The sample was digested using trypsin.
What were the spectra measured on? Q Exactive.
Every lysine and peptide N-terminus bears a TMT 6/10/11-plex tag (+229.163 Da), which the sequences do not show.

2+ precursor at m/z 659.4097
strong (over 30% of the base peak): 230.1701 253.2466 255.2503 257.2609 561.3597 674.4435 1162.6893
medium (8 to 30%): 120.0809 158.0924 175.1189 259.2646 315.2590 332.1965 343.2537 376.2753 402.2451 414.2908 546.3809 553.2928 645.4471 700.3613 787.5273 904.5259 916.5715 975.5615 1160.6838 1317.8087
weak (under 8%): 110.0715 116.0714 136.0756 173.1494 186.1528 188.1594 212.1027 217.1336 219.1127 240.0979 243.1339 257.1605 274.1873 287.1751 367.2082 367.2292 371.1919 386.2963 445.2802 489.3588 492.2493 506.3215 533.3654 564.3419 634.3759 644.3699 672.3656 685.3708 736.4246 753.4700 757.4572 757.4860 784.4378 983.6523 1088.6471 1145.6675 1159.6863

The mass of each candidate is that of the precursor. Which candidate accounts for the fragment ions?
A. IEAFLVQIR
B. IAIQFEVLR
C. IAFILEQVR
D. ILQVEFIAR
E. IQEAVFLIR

It's C: IAFILEQVR.

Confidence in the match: 99%
Labelled peaks: immonium F = 120.0809, y1-NH3 = 158.0924, y1 = 175.1189, intact tag = 230.1701, y2-NH3 = 257.1605, y2 = 274.1873, a1 = 315.2590, int(AFI) = 332.1965, b1 = 343.2537, int(LEQ) = 371.1919, a2 = 386.2963, y3 = 402.2451, b2 = 414.2908, int(AFIL) = 445.2802, a3 = 533.3654, b3 = 561.3597, y5 = 644.3699, b4 = 674.4435, y6 = 757.4572, b5 = 787.5273, y7 = 904.5259, b6 = 916.5715, y8 = 975.5615, prec = 1317.8087